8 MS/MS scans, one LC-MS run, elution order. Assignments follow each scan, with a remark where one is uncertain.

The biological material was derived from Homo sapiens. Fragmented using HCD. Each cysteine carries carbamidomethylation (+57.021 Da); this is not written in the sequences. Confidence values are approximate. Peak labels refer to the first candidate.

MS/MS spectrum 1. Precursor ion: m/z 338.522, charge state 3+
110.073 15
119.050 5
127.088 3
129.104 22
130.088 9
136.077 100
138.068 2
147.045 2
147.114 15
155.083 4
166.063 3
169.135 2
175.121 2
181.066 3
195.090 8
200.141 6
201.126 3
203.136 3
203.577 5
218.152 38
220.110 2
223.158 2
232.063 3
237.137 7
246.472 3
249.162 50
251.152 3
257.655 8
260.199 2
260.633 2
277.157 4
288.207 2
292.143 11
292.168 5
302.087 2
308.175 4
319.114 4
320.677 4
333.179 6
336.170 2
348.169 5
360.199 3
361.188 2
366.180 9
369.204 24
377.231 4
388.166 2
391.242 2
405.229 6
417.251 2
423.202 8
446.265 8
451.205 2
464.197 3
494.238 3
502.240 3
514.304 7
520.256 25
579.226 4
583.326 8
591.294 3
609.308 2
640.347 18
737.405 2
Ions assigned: 147.11: y1, 218.15: y2, 333.18: y3, 446.27: y4, 583.33: y5, 292.17: y5(2+), 640.35: y6, 320.68: y6(2+), 737.41: y7, 369.20: y7(2+), 246.47: y7(3+), 277.16: b2, 129.10: y1-H2O, 130.09: y1-NH3, 200.14: y2-H2O, 201.13: y2-NH3, 360.20: y7-H2O(2+), 249.16: a2, 127.09: int(PG-CO), 155.08: int(PG), 195.09: int(GH), 223.16: int(HL-CO), 251.15: int(HL), 292.14: int(PGH), 308.18: int(GHL), 366.18: int(HLD), 405.23: int(LPGH), 423.20: int(GHLD), 520.26: int(PGHLD), 591.29: int(PGHLDA), 110.07: imm(H), 136.08: imm(Y)
Putative peptide: YLPGHLDAK, probability 0.99
Species: Homo sapiens
Stretches of unproven order: Y1-L2

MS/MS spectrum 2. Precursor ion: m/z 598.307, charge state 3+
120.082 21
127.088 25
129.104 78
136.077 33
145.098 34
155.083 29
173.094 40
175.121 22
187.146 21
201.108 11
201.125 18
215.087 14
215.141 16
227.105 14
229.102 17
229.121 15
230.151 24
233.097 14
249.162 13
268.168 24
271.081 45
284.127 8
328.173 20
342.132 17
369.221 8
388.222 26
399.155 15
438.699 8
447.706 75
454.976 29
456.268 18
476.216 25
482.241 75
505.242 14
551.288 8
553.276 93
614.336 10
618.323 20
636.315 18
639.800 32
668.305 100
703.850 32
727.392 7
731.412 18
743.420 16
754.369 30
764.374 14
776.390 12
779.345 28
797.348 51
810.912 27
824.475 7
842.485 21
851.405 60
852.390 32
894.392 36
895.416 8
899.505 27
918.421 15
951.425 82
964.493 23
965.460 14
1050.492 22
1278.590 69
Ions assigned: 175.12: y1, 482.24: y4, 553.28: y5, 668.31: y6, 797.35: y7, 894.39: y8, 447.71: y8(2+), 951.43: y9, 476.22: y9(2+), 1050.49: y10, 1278.59: y12, 639.80: y12(2+), 703.85: y13(2+), 754.37: y14(2+), 810.91: y15(2+), 173.09: b2, 743.42: b7, 842.49: b8, 899.51: b9, 779.35: y7-H2O, 438.70: y8-H2O(2+), 155.08: b2-H2O, 268.17: b3-H2O, 369.22: b4-H2O, 249.16: b5-H2O(2+), 824.48: b8-H2O, 145.10: a2, 187.15: int(TL-CO), 201.11: int(PM-CO), 215.14: int(TL), 227.11: int(PE), 229.10: int(PM), 230.15: int(TK), 284.13: int(GPE), 328.17: int(PMV), 342.13: int(PED), 399.16: int(GPED), 456.27: int(KPMV), 136.08: imm(Y)
Putative peptide: ATLTKPMVGPEDAGSYR, probability 0.99
Species: Homo sapiens
Stretches of unproven order: A1-T2, P6-M7, G14-Y16

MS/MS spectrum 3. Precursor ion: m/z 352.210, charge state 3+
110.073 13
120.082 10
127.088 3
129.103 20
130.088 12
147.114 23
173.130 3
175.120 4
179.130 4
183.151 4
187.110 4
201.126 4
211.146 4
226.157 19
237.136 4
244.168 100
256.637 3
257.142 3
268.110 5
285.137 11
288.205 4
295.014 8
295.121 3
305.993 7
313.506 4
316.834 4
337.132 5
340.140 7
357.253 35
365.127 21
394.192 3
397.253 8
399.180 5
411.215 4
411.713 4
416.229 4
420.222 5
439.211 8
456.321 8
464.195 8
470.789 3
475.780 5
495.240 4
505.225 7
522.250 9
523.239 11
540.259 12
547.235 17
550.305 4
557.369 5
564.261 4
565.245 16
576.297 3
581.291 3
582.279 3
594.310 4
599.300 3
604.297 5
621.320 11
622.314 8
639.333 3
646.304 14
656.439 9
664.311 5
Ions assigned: 147.11: y1, 244.17: y2, 357.25: y3, 179.13: y3(2+), 456.32: y4, 557.37: y5, 656.44: y6, 397.25: y7(2+), 470.79: y8(2+), 399.18: b3, 599.30: b5, 129.10: y1-H2O, 130.09: y1-NH3, 226.16: y2-H2O, 581.29: b5-H2O, 173.13: int(VT-CO), 183.15: int(LP-CO), 201.13: int(VT), 211.15: int(LP), 237.14: int(HV), 257.14: int(FH-CO), 285.14: int(FH), 110.07: imm(H), 120.08: imm(F)
Putative peptide: NFHVTVLPK, probability 0.99
Species: Homo sapiens
Stretches of unproven order: none

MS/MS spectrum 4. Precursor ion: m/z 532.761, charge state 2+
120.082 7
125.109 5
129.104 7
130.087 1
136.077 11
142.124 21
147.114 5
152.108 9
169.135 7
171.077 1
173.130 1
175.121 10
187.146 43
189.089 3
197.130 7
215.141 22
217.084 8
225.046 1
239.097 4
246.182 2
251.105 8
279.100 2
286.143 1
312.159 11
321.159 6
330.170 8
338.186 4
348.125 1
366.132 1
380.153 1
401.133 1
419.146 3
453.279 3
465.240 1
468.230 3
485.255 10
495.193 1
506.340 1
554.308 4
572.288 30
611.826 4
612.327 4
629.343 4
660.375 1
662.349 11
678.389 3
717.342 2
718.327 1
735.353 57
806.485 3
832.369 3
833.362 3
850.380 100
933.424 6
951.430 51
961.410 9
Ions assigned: 175.12: y1, 338.19: y2, 485.26: y3, 572.29: y4, 735.35: y5, 850.38: y6, 951.43: y7, 215.14: b2, 330.17: b3, 321.16: y2-NH3, 468.23: y3-NH3, 717.34: y5-H2O, 718.33: y5-NH3, 832.37: y6-H2O, 833.36: y6-NH3, 933.42: y7-H2O, 197.13: b2-H2O, 312.16: b3-H2O, 187.15: a2, 189.09: int(TD-CO), 217.08: int(TD), 251.11: int(YS), 279.10: int(DY), 348.13: int(DYS-H2O), 366.13: int(DYS), 120.08: imm(F), 136.08: imm(Y)
Putative peptide: LTDYSFYR, probability 0.99
Species: Homo sapiens
Stretches of unproven order: none

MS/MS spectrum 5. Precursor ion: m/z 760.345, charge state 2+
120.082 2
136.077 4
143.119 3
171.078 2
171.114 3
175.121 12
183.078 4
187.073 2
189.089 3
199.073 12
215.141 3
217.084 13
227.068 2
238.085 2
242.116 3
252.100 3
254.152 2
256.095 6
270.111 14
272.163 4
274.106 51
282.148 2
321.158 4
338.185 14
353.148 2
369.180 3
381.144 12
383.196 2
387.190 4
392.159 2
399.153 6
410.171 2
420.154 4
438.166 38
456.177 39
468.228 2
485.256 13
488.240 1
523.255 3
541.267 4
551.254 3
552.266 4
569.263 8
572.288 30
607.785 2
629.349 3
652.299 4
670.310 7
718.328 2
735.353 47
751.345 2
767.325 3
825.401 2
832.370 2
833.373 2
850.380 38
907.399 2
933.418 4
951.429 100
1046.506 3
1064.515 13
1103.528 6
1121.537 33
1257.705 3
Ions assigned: 175.12: y1, 338.19: y2, 485.26: y3, 572.29: y4, 735.35: y5, 850.38: y6, 951.43: y7, 1064.52: y8, 1121.54: y9, 183.08: b2, 270.11: b3, 399.15: b4, 456.18: b5, 569.26: b6, 670.31: b7, 321.16: y2-NH3, 468.23: y3-NH3, 718.33: y5-NH3, 832.37: y6-H2O, 933.42: y7-H2O, 1046.51: y8-H2O, 1103.53: y9-H2O, 552.27: y9-H2O(2+), 252.10: b3-H2O, 381.14: b4-H2O, 438.17: b5-H2O, 551.25: b6-H2O, 652.30: b7-H2O, 767.33: b8-H2O, 242.12: a3, 541.27: a6, 751.35: p-H2O(2+), 143.12: int(GL-CO), 171.11: int(GL), 187.07: int(EG), 189.09: int(SE-CO), 199.07: int(SE-H2O), 215.14: int(LT), 217.08: int(SE), 254.15: int(GLT-H2O), 256.10: int(SEG-H2O), 272.16: int(GLT), 274.11: int(SEG), 387.19: int(SEGL), 120.08: imm(F), 136.08: imm(Y), 833.37: y6-H2O isotope
Putative peptide: [Gln->pyro-Glu]-QASEGLTDYSFYR, probability 0.99
Species: Homo sapiens
Stretches of unproven order: Q1-A2

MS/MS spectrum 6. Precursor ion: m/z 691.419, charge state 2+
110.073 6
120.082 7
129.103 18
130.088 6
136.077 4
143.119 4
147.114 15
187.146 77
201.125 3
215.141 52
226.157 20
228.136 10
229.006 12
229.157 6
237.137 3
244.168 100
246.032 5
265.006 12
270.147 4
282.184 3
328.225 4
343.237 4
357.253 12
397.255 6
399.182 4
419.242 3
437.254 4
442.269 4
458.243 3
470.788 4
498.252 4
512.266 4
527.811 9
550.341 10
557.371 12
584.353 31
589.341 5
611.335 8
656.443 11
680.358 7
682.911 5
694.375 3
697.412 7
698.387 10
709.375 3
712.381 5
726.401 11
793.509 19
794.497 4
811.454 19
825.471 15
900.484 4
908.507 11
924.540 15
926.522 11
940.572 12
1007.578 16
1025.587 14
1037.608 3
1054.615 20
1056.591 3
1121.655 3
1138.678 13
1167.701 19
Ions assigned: 147.11: y1, 244.17: y2, 357.25: y3, 557.37: y5, 656.44: y6, 397.26: y7(2+), 940.57: y8, 470.79: y8(2+), 1054.62: y9, 527.81: y9(2+), 1167.70: y10, 584.35: y10(2+), 215.14: b2, 328.23: b3, 442.27: b4, 589.34: b5, 726.40: b6, 825.47: b7, 926.52: b8, 1025.59: b9, 1138.68: b10, 129.10: y1-H2O, 130.09: y1-NH3, 226.16: y2-H2O, 709.38: b6-NH3, 908.51: b8-H2O, 1007.58: b9-H2O, 1121.66: b10-NH3, 187.15: a2, 682.91: p-NH3(2+), 201.13: int(VT), 228.14: int(IN), 237.14: int(HV), 399.18: int(NFH), 437.25: int(HVTV), 498.25: int(NFHV), 512.27: int(INFH), 110.07: imm(H), 120.08: imm(F)
Putative peptide: TIINFHVTVLPK, probability 0.99
Species: Homo sapiens
Stretches of unproven order: T1-I2

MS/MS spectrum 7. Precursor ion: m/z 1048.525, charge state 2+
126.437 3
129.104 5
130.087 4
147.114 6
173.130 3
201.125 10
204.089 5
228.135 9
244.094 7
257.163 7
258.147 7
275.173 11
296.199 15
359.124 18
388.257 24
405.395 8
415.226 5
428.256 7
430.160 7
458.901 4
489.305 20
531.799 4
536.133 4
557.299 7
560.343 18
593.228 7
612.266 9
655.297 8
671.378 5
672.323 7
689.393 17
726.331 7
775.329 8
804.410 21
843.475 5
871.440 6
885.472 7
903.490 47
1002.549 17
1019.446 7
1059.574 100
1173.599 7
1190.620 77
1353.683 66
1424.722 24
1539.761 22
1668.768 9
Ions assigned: 147.11: y1, 275.17: y2, 388.26: y3, 489.31: y4, 560.34: y5, 689.39: y6, 804.41: y7, 903.49: y8, 1002.55: y9, 1059.57: y10, 1190.62: y11, 1353.68: y12, 1424.72: y13, 1539.76: y14, 1668.77: y15, 201.13: b2, 428.26: b4, 557.30: b5, 672.32: b6, 129.10: y1-H2O, 130.09: y1-NH3, 257.16: y2-H2O, 258.15: y2-NH3, 671.38: y6-H2O, 885.47: y8-H2O, 1173.60: y11-NH3, 296.20: b3-H2O, 655.30: b6-NH3, 726.33: b7-NH3, 1019.45: b9-H2O, 173.13: a2, 228.14: int(LN), 244.09: int(NE), 359.12: int(NED), 430.16: int(NEDA)
Putative peptide: LSLNEDAYMGVVDEATLQK, probability 0.99
Species: Homo sapiens
Stretches of unproven order: L1-S2, L3-N4

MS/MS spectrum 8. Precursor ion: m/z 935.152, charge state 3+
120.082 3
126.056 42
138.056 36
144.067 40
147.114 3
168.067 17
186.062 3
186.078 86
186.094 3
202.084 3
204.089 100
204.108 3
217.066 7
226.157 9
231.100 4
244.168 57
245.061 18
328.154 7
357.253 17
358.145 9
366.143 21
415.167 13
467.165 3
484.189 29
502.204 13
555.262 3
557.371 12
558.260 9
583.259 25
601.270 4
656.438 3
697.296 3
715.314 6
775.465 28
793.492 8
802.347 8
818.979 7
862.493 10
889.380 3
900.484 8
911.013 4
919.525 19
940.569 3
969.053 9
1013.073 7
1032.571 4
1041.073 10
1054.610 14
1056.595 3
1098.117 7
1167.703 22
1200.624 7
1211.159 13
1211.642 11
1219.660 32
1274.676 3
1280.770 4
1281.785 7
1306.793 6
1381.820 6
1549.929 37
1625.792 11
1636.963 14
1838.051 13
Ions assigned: 147.11: y1, 244.17: y2, 357.25: y3, 557.37: y5, 656.44: y6, 793.49: y7, 940.57: y8, 1054.61: y9, 1167.70: y10, 1280.77: y11, 1381.82: y12, 1549.93: y14, 775.47: y14(2+), 1636.96: y15, 818.98: y15(2+), 862.49: y16(2+), 1838.05: y17, 919.53: y17(2+), 969.05: y18(2+), 1041.07: y20(2+), 226.16: y2-H2O, 911.01: y17-NH3(2+), 1032.57: y20-NH3(2+), 120.08: imm(F)
Putative peptide: YRCELGSVNSSPATIINFHVTVLPK picked at isotope +1, probability 0.70; or YR[Deamidated]CELGSVNSSPATIINFHVTVLPK, probability 0.10; or YRCELGSVN[Deamidated]SSPATIINFHVTVLPK, probability 0.05
Species: Homo sapiens